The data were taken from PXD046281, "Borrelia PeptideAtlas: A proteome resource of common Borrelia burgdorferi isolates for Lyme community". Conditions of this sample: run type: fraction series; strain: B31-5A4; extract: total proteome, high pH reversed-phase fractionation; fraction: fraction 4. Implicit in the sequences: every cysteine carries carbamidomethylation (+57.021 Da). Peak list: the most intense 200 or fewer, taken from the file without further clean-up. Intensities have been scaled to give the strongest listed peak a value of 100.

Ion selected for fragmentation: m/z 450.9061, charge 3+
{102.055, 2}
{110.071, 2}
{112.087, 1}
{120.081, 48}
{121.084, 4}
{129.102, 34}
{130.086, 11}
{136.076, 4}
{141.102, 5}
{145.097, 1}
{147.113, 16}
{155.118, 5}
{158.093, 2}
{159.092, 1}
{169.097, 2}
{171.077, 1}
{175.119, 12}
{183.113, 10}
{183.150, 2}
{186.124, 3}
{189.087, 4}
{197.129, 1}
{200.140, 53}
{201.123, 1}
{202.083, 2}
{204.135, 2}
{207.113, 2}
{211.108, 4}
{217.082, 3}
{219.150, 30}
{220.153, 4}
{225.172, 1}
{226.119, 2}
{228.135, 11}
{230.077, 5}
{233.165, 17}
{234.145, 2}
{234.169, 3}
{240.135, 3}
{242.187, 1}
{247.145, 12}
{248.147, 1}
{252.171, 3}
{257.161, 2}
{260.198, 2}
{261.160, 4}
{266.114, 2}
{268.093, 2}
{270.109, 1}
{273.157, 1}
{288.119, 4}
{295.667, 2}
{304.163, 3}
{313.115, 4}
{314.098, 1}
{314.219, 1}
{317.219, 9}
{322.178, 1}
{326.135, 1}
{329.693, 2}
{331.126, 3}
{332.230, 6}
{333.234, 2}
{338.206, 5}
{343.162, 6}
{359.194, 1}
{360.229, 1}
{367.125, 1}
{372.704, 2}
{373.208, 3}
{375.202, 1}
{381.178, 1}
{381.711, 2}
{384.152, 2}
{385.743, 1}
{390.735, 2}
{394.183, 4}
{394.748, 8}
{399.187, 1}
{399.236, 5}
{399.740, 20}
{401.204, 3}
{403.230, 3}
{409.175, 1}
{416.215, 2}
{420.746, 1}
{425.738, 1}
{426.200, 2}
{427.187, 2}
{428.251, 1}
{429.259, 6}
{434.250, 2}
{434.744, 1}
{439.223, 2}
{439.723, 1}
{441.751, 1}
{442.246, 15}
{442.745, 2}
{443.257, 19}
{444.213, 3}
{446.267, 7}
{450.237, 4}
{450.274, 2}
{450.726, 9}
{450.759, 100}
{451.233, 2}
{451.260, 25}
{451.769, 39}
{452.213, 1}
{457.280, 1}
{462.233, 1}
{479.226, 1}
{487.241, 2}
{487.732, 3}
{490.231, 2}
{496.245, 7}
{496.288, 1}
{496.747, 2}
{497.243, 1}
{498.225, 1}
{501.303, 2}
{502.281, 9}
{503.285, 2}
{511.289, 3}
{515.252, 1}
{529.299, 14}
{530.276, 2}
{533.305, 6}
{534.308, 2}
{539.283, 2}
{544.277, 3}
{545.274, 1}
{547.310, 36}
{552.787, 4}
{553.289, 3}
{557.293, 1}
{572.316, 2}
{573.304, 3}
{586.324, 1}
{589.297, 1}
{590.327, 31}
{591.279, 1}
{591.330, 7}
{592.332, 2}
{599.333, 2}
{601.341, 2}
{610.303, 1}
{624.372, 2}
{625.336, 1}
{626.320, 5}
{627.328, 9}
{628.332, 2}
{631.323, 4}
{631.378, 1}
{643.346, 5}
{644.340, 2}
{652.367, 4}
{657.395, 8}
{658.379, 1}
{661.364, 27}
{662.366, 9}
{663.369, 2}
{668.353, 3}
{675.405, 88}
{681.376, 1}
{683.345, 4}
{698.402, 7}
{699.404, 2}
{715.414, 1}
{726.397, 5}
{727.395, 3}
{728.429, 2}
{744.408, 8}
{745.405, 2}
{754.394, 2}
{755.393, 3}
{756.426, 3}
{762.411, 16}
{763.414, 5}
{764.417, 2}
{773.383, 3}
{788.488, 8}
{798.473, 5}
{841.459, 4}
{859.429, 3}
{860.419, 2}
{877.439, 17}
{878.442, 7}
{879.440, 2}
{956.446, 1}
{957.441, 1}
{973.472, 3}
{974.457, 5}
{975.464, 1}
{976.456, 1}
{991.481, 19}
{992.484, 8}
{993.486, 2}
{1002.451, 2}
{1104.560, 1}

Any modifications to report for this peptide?
Reportable modification: yes; oxidation on M2.

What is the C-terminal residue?
The residue is lysine (K).

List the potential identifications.
VM[Oxidation]SDNLKELTGK
Chance of being right: 0.90

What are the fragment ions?
y_6 = 675.405, y_5 = 547.310, y_1-H2O = 129.102, y_8-NH3^2+ = 443.257, y_1 = 147.113, y_5-H2O = 529.299, y_1-NH3 = 130.086, b_2-CH4SO = 183.113, y_7 = 788.488, y_7^2+ = 394.748, y_6-H2O = 657.395, internal DNL = 343.162, y_11^2+ = 626.320, y_6^2+ = 338.206, b_7-NH3^2+ = 394.183, y_2-H2O = 186.124, internal ELTG = 401.204, y_6-NH3^2+ = 329.693, y_2 = 204.135, immonium E = 102.055, y_4-NH3^2+ = 201.123, b_9-NH3^2+ = 515.252, y_7-H2O^2+ = 385.743, y_6-NH3 = 658.379

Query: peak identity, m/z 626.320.
What appears at m/z 626.320 is y_11^2+, namely the last 11 residues (MSDNLKELTGK), charge 2+.

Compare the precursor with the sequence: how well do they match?
Taking 450.9026 as the calculated m/z, the error equals +7.7 ppm.